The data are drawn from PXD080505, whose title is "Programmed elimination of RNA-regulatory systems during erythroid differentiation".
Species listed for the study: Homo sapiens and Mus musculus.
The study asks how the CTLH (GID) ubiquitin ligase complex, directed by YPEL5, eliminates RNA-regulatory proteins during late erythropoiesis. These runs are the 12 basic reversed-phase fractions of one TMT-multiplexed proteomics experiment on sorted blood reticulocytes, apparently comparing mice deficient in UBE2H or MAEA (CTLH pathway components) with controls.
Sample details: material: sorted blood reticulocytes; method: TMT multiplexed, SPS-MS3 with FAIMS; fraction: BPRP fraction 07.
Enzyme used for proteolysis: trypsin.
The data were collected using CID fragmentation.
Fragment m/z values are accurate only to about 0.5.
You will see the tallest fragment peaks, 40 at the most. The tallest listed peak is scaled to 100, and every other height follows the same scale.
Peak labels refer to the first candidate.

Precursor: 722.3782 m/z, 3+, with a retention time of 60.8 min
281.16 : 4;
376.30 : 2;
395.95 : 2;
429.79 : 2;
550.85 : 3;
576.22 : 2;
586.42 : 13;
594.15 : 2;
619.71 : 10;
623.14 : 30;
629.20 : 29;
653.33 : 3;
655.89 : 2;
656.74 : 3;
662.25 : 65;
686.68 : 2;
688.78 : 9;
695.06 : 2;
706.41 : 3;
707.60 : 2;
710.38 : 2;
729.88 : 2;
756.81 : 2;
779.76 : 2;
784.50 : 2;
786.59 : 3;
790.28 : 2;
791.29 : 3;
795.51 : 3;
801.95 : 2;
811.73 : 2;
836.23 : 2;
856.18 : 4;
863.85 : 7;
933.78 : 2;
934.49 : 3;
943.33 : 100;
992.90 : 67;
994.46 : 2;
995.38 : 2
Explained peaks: 943.33 b17++ | 992.90 b18++ | 586.42 b10++ | 688.78 b12++ | 281.16 y2 | 786.59 b14-H2O++ | 550.85 b9++ | 795.51 b14++ | 729.88 b13-H2O++ | 790.28 y7 | 395.95 y7++ | 576.22 y5 | 994.46 y9
Assignment: [TMT6plex]-GSTNLGVNQAGFTLHSAVY [90%]
PTMs: a TMT 6/10/11-plex tag on the N-terminus | Calculated monoisotopic mass: 2164.1116 Da | Mass error: +0.6 ppm | Share of listed intensity explained: 53% | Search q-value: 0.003 | Protein's organism: Mus musculus | Neutral mass: 2164.113 Da | Residues the ladder does not order: G1-Q9, G11-F12, T13-L14, H15-A17